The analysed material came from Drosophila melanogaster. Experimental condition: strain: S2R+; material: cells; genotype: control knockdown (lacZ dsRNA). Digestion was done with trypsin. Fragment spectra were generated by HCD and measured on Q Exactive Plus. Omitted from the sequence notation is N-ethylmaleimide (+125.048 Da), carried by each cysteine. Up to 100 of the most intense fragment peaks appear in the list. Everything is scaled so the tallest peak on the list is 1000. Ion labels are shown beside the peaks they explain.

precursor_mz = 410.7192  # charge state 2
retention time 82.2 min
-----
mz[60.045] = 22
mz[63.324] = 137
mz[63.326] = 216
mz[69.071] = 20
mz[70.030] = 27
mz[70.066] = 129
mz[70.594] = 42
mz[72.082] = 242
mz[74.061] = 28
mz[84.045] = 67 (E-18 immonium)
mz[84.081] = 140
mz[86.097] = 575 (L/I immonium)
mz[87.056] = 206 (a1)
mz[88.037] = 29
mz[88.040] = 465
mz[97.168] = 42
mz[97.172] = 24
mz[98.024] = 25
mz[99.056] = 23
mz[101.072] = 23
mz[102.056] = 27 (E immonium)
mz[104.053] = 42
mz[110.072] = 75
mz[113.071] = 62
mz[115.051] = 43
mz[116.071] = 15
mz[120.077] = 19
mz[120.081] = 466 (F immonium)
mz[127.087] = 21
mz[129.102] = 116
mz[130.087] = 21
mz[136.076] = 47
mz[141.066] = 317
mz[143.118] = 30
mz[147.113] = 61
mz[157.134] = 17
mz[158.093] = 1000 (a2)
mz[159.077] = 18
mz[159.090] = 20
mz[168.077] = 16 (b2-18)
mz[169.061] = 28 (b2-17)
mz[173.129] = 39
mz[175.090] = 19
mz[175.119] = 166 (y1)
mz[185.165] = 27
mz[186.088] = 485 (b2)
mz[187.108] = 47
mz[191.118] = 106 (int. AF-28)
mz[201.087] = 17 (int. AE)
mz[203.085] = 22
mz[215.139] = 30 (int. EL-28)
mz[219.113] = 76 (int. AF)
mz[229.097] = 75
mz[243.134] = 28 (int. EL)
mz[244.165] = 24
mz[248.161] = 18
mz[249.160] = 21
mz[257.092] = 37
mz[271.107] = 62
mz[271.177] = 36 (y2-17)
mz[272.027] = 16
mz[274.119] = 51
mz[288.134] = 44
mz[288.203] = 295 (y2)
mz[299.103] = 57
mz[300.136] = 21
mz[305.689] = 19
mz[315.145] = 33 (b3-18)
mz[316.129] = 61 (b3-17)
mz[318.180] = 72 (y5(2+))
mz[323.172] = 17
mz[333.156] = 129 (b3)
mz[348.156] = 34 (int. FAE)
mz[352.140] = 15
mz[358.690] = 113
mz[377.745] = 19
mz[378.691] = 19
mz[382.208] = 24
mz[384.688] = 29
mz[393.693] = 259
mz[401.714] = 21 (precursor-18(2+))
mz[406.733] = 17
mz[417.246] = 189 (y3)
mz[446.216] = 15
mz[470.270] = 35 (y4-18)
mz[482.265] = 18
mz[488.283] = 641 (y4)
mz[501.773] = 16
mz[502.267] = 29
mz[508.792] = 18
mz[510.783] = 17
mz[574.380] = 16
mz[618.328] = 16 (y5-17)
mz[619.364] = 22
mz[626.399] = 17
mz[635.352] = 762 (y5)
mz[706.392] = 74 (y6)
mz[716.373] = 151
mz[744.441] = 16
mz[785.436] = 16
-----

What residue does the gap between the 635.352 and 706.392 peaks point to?
With a residue mass of 71.037, alanine (A) matches the gap of 71.040.

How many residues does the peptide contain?
It contains 7 residues.

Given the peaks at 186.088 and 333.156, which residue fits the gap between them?
The spacing comes out at 147.068. That corresponds to phenylalanine (F), residue mass 147.068.

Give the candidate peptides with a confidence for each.
NAFAELR
Estimated confidence: 0.99

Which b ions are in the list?
b2 and b3.